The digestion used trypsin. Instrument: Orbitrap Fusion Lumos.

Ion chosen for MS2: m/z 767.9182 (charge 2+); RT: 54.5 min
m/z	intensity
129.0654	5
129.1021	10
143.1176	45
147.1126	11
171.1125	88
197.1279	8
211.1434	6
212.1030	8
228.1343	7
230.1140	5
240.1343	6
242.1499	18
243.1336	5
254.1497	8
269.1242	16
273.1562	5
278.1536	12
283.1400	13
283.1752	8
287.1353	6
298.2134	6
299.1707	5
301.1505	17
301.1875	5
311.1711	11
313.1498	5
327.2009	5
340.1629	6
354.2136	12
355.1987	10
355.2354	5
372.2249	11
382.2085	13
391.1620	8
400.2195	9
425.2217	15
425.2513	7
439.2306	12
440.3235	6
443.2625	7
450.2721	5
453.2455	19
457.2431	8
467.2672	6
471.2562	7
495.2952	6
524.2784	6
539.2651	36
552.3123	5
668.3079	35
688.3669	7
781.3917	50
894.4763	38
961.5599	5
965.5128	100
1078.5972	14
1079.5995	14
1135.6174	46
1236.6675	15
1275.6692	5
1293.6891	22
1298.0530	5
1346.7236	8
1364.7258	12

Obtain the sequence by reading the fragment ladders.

The precursor's neutral mass is 1533.822 Da, given m/z 767.9182 and charge 2+.

The y series is read from the C-terminus and starts from water plus a proton (19.018):
y1 147.1126: +128.0948 = K
y2 278.1536: +131.0410 = M
y3 425.2217: +147.0681 = F
y4 539.2651: +114.0434 = N
y5 668.3079: +129.0428 = E
y6 781.3917: +113.0838 = L/I
y7 894.4763: +113.0846 = L/I
y8 965.5128: +71.0365 = A
y9 1078.5972: +113.0844 = L/I
y10 1135.6174: +57.0202 = G
y11 1236.6675: +101.0501 = T
y12 1293.6891: +57.0216 = G
y13 1364.7258: +71.0367 = A
How far from the last y ion to MH+? 170.10 = a gap that may be A + V, or G + L/I (this step gives no order)

b series from the N-terminal end, starting value H+ (1.007):
b2 171.1125: +170.1052 = a gap that may be A + V, or G + L/I (this step gives no order)
b3 242.1499: +71.0374 = A
b4 299.1707: +57.0208 = G
b5 400.2195: +101.0488 = T
b6 457.2431: +57.0236 = G

From these steps alone: <gap 170.1052>AGTGLALLENFMK. L stands for leucine or isoleucine, which have the same mass.

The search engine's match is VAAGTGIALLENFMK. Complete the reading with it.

- VA: calculated 170.106, observed 170.1052
The whole peptide comes to 1533.823 Da, against 1533.822 measured.

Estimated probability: 0.99
Explained peaks:
int(AG) 129.0654
y1-H2O 129.1021
a2 143.1176
y1 147.1126
b2 171.1125
int(AGT-H2O) 212.1030
int(AGT) 230.1140
b3 242.1499
int(LE) 243.1336
y2 278.1536
int(AGTG) 287.1353
int(IAL) 298.2134
b4 299.1707
int(AAGT) 301.1505
int(GIAL) 355.2354
a5 372.2249
b5-H2O 382.2085
int(ENF) 391.1620
b5 400.2195
y3 425.2217
b6-H2O 439.2306
b6 457.2431
y4 539.2651
b7-H2O 552.3123
y5 668.3079
y6 781.3917
y7 894.4763
y8 965.5128
y9 1078.5972
y9 13C 1079.5995
y10 1135.6174
y11 1236.6675
y12-H2O 1275.6692
y12 1293.6891
y13-H2O 1346.7236
y13 1364.7258